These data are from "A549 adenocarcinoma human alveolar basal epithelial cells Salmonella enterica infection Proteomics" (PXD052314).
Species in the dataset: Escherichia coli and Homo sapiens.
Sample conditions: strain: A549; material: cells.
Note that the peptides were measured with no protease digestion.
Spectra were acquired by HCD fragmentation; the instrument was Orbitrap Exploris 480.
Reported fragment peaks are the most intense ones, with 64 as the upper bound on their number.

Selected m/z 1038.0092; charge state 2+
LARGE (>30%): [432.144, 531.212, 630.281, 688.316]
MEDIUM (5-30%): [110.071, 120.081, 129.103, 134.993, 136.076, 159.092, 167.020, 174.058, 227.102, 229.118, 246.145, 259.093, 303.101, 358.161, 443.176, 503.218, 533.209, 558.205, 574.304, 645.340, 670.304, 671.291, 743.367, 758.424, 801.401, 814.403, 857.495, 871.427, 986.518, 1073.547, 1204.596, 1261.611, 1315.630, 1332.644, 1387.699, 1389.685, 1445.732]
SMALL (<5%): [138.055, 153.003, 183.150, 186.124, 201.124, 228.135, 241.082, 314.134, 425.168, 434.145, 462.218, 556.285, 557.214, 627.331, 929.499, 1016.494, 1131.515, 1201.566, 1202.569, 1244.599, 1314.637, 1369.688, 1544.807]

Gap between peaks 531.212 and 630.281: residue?
The difference is 99.069, which corresponds to valine (V), residue mass 99.068.

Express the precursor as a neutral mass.
The calculation (m/z − 1.00728) × 2 returns 2074.004 Da.

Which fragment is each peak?
246.145	y2
462.218	y4
688.316	y6
801.401	y7
929.499	y8
986.518	y9
1073.547	y10
1204.596	y11
1261.611	y12
1332.644	y13
1445.732	y14
1544.807	y15
174.058	b1
303.101	b2
432.144	b3
531.212	b4
630.281	b5
743.367	b6
814.403	b7
871.427	b8
1387.699	b13
228.135	y2-H2O
229.118	y2-NH3
358.161	y3-NH3
670.304	y6-H2O
671.291	y6-NH3
1314.637	y13-H2O
1315.630	y13-NH3
1369.688	b13-H2O
503.218	a4
186.124	GK internal
227.102	PE internal
241.082	EE-H2O internal
259.093	EE internal
314.134	PES internal
443.176	PESE internal

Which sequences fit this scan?
[Acetyl]-MEEVVIAGMSGKLPESENL
Conf.: very high
Other candidates: n/a

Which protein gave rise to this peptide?
Fatty acid synthase (FASN, P49327, Homo sapiens), residues 1 to 19.

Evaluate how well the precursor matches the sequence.
The error is +3.7 ppm relative to the theoretical m/z of 1038.0054.

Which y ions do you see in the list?
y2, y4, y6, y7, y8, y9, y10, y11, y12, y13, y14 and y15.